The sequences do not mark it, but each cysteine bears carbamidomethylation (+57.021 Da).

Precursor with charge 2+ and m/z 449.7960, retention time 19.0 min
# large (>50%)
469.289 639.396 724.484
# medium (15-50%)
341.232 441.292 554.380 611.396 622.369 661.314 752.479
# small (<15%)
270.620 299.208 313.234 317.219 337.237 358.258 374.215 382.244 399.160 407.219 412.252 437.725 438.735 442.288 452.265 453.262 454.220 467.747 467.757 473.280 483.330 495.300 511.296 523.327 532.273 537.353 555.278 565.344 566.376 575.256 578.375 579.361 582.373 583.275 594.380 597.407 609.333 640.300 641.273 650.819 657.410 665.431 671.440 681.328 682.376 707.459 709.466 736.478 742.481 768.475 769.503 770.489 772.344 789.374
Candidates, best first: {"RAIQLGLK": "very strong, 99%"}
Elemental formula: C40H75N13O10; Precursor error: +1.6 ppm; Matched intensity: 69%; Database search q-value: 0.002
Assigned peaks:
299.208 → y3-H2O
313.234 → a3
317.219 → y3
341.232 → b3
441.292 → a4
452.265 → b4-NH3
469.289 → b4
554.380 → a5
565.344 → b5-NH3
582.373 → b5
611.396 → a6
622.369 → b6-NH3
639.396 → b6
671.440 → y6
724.484 → a7
742.481 → y7
752.479 → b7

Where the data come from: The specimen is from Adineta vaga. Experimental condition: material: whole animal soluble protein extract. Enzyme: trypsin. Instrument = timsTOF Pro.